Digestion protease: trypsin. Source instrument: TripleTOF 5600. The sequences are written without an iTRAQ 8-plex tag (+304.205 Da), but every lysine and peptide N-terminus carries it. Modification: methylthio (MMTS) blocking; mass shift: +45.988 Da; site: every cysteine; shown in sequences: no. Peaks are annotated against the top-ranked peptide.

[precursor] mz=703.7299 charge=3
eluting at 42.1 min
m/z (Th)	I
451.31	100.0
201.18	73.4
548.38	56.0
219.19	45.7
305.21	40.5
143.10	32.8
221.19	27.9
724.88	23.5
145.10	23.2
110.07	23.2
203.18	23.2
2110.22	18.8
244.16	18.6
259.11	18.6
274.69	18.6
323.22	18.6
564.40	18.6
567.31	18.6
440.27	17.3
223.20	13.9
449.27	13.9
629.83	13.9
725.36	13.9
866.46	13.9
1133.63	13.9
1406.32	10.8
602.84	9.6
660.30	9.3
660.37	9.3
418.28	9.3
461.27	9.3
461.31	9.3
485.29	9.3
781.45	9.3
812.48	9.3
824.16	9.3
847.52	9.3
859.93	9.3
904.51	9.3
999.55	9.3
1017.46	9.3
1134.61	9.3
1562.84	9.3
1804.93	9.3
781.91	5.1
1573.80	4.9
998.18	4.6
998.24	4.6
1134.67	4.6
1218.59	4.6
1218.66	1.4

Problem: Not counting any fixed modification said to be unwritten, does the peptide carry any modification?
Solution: No reportable modification.

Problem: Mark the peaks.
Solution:
274.69 y2++
305.21 tag ion
451.31 y1
461.27 b5++
548.38 y2
567.31 b7++
602.84 b8++
724.88 b10++
904.51 b5-NH3
1133.63 b7

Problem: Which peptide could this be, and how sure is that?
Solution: FRLEAPDADELPK
ID confidence: 0.98
Other possibilities: nothing close

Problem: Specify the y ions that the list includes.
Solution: y1 and y2.

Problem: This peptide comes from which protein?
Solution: Aconitate hydratase, mitochondrial (ACO2, Q99798), residues 522 to 534.